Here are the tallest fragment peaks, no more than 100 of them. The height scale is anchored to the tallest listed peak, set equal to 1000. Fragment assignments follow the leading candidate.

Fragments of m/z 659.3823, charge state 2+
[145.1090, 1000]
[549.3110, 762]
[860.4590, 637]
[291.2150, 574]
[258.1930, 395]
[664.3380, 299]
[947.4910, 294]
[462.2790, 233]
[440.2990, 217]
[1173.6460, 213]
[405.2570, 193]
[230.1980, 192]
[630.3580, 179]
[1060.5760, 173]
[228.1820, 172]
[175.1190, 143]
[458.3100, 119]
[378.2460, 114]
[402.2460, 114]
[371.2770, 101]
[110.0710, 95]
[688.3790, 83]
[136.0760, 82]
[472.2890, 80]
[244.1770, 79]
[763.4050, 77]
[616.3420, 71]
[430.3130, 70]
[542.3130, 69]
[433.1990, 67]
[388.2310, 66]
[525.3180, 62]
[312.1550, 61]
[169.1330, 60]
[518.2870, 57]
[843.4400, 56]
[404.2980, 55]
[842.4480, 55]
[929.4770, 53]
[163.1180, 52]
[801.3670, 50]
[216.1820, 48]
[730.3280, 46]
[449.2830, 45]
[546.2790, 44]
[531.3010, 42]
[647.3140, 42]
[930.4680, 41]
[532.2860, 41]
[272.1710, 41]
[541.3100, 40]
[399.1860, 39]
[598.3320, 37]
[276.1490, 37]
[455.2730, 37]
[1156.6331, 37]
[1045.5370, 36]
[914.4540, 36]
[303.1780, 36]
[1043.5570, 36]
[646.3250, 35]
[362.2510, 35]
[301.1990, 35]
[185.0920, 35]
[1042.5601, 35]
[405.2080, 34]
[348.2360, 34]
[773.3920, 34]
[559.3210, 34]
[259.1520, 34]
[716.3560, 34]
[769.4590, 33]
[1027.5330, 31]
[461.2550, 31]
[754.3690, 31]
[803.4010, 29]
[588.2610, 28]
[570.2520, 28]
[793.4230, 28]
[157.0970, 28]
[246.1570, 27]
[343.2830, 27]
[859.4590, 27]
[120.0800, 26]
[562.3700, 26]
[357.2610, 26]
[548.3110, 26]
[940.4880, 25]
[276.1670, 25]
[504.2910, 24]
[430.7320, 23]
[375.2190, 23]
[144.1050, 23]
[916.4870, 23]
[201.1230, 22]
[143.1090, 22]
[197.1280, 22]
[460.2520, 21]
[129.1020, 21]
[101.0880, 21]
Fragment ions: {"y1 +K[iTRAQ4plex]": 291.2150, "y2 +N": 405.2570, "y3 +G": 462.2790, "y4 +S": 549.3110, "y5 +D": 664.3380, "y6 +V": 763.4050, "y7 +P": 860.4590, "y7++": 430.7320, "y8 +S": 947.4910, "y9 +L": 1060.5760, "b1 +[iTRAQ4plex]-I": 258.1930, "b2 +L": 371.2770, "b3 +S": 458.3100, "b6 +PVD": 769.4590, "y2-NH3": 388.2310, "y4-H2O": 531.3010, "y4-NH3": 532.2860, "y5-H2O": 646.3250, "y5-NH3": 647.3140, "y7-H2O": 842.4480, "y7-NH3": 843.4400, "y8-H2O": 929.4770, "y8-NH3": 930.4680, "y9-H2O": 1042.5601, "y9-NH3": 1043.5570, "b3-H2O": 440.2990, "a1": 230.1980, "a2": 343.2830, "a3": 430.3130, "internal SP-CO": 157.0970, "internal PV-CO": 169.1330, "internal SP": 185.0920, "internal PV": 197.1280, "internal LS": 201.1230, "internal PVD": 312.1550, "internal SPVD": 399.1860, "internal PVDSGN": 570.2520, "intact tag": 145.1090}
Sequence: [iTRAQ4plex]-ILSPVDSGNK[iTRAQ4plex]
Match confidence: 99%
Molecular formula: C52[13C]6H100N14[15N]2O18 | Theoretical neutral mass: 1316.7544 Da | Protein: Spectrin beta chain, erythrocytic (Sptb, P15508) | Position in protein: 1216-1225

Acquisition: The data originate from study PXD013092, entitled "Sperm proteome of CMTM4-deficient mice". Organism: Mus musculus. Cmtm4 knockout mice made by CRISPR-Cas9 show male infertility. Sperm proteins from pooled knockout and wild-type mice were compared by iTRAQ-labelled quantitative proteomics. Recorded for this sample: material: sperm; itraq mix: Cmtm4 knockout and wild type. Proteolysis was carried out with trypsin. Instrument = Q Exactive.